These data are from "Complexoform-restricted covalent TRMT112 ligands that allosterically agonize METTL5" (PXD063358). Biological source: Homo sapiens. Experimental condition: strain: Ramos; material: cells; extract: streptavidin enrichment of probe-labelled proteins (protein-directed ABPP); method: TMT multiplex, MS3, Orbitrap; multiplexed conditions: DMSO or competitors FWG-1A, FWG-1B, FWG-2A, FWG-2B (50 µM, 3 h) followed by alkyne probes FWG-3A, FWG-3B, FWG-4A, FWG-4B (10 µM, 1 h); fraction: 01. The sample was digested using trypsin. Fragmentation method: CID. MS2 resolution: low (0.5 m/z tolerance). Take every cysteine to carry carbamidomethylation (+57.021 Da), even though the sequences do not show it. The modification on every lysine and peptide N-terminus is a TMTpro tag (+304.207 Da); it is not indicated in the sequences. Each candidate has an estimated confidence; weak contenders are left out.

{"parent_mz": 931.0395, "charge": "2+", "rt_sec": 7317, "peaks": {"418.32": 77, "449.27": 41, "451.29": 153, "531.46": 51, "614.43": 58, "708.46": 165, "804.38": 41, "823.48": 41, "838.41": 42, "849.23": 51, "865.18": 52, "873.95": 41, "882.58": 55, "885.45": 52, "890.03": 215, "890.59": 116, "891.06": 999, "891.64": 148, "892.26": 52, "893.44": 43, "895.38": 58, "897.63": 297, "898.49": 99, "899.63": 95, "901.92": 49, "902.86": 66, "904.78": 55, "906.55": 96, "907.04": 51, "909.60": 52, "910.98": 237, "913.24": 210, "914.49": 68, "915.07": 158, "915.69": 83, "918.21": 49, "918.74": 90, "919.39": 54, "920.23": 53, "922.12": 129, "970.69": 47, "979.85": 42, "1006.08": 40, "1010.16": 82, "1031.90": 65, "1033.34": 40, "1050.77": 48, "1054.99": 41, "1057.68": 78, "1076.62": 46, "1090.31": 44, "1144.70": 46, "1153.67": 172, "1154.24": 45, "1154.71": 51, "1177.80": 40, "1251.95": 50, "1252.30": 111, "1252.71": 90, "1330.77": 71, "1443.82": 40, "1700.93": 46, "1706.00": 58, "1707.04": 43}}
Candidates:
1. LLSWSFDGTVK	0.99
Modified residues: only the fixed ones
Share of listed intensity explained: 20%
Backbone bonds with an ion: 7 of 10
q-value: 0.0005
Protein match: Apoptotic protease-activating factor 1 (APAF1, O14727)
Position in protein: 1058-1068
Protein's organism: Homo sapiens
Observed mass: 1860.064 Da
Stretches of unproven order: S3-W4, G8-V10
Marked peaks: 451.29 y(1) | 708.46 y(4) | 823.48 y(5) | 970.69 y(6) | 1057.68 y(7) | 1330.77 y(9) | 1443.82 y(10) | 418.32 b(1) | 531.46 b(2) | 804.38 b(4) | 891.64 b(5) | 1153.67 b(7) | 922.12 p-18(2+)